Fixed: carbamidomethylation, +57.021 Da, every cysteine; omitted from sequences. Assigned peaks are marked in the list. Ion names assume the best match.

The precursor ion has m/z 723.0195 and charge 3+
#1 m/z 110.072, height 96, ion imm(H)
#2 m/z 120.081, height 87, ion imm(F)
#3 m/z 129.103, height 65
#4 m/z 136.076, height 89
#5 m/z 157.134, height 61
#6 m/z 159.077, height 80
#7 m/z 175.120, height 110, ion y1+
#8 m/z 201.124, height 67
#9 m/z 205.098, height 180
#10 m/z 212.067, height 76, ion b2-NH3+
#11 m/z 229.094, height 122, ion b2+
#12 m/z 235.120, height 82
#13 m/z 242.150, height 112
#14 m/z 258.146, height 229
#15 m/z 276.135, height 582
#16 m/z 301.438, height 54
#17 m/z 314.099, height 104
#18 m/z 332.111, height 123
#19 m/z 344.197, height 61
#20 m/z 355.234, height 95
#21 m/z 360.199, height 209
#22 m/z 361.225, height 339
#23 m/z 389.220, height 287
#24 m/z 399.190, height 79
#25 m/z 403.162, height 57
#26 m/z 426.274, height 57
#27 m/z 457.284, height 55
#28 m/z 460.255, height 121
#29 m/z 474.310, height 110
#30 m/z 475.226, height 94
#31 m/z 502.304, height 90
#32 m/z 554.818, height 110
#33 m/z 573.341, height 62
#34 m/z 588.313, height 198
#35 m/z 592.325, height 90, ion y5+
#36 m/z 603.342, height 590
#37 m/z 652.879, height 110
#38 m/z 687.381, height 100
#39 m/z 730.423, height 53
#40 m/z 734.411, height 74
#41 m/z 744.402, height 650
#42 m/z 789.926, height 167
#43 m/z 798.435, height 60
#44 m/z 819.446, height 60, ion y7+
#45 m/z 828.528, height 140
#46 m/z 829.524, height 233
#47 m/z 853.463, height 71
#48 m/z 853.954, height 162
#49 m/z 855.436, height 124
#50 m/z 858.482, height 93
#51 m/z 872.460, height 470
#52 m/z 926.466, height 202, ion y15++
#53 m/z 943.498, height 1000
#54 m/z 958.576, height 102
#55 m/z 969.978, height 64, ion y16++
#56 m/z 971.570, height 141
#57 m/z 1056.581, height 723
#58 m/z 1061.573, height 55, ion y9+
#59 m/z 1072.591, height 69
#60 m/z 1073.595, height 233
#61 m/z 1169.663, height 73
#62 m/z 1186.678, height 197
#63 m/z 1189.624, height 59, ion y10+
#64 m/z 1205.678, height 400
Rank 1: NNSPQNWHQLENIGNFVR - 85%
Calculated monoisotopic mass: 2166.0355 Da | Precursor mass error: +0.5 ppm | Intensity explained: 9% | Measured neutral mass: 2166.037 Da | Peptide ends: one end was not made by the enzyme | Order taken from the database: P4-H8, L10-E11, N12-I13, G14-V17

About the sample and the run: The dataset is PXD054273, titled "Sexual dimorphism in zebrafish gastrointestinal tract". The analysed material came from Danio rerio. Enzyme used for proteolysis: trypsin. Note that the data were acquired on Q Exactive HF with HCD fragmentation.